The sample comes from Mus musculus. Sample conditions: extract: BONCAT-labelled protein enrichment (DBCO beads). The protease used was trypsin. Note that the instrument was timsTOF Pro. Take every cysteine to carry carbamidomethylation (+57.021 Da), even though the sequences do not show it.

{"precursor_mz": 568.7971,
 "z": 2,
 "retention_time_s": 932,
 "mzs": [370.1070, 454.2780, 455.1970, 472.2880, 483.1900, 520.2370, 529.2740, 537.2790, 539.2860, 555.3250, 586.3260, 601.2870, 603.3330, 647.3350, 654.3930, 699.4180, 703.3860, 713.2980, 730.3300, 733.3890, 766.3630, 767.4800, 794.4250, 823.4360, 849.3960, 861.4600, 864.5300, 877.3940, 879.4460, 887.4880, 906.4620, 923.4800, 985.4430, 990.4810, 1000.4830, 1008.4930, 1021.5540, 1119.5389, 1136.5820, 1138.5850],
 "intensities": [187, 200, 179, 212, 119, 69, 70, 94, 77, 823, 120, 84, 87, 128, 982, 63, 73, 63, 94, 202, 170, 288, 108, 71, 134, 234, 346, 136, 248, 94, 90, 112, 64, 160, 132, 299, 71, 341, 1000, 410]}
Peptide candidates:
* KEIDDEFIK 0.90
Elemental formula: C51H81N11O18; Monoisotopic mass: 1135.5761 Da; Share of listed intensity explained: 28%; Cleavages seen: 7 of 8; Protein's organism: Mus musculus; Observed mass: 1135.580 Da; Order not fixed by the main ion series: none
Ion assignments: 601.2870: b5, 713.2980: b6-NH3, 730.3300: b6, 766.3630: y6, 849.3960: a7, 877.3940: b7, 879.4460: y7, 990.4810: b8, 1008.4930: y8, 1136.5820: p